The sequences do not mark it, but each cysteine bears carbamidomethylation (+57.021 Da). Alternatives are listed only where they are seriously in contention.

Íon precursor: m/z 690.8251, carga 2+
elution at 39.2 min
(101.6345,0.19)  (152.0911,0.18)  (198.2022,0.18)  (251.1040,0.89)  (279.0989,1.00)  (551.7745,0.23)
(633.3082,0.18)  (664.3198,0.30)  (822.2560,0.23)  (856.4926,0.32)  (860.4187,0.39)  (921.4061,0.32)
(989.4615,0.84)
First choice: DYLEDQQEGRK (prob. 0.90)
Modified residues: none | Chemical formula: C57H89N17O23 | Calculated mass: 1379.6317 Da | Backbone bonds with an ion: 4 of 10 | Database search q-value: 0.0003 | Order not fixed by the main ion series: D5-K11
Labelled peaks: 251.10 = a2; 279.10 = b2; 551.77 = y9^2; 633.31 = y10^2; 860.42 = y7; 989.46 = y8

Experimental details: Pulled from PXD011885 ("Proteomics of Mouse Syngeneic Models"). Sample organism: Mus musculus. Recorded for this sample: strain: EL4; tumor type: T cell lymphoma; extract: membrane-enriched fraction. Proteolysis: trypsin. The instrument in this experiment was Q Exactive; ions were fragmented by HCD.